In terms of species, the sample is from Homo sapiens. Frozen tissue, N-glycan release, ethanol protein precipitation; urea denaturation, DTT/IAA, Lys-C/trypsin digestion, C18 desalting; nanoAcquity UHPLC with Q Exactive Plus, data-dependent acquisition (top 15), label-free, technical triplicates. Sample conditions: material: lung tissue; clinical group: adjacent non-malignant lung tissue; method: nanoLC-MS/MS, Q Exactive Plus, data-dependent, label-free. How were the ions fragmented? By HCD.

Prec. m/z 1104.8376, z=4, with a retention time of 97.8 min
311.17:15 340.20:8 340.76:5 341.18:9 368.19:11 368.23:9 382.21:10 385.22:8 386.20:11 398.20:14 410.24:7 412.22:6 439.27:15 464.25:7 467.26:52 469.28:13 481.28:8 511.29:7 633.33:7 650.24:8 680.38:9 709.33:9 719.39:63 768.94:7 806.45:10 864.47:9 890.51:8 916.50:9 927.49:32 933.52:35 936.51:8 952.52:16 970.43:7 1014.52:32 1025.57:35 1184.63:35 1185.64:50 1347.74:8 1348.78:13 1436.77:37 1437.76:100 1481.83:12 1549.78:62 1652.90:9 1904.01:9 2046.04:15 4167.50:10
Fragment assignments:
467.26  b11^3
1185.64  y20^2
1025.57  b8
1481.83  b24-NH3^2
680.38  y5
385.22  b9^3
Interpretation: [+43.0058]-RQANRVKEKVFYKQVEPILFSYVLEAVIEESQLYTR
Confidence: weak, 60%
Next best: none
Neutral mass: 4415.321 Da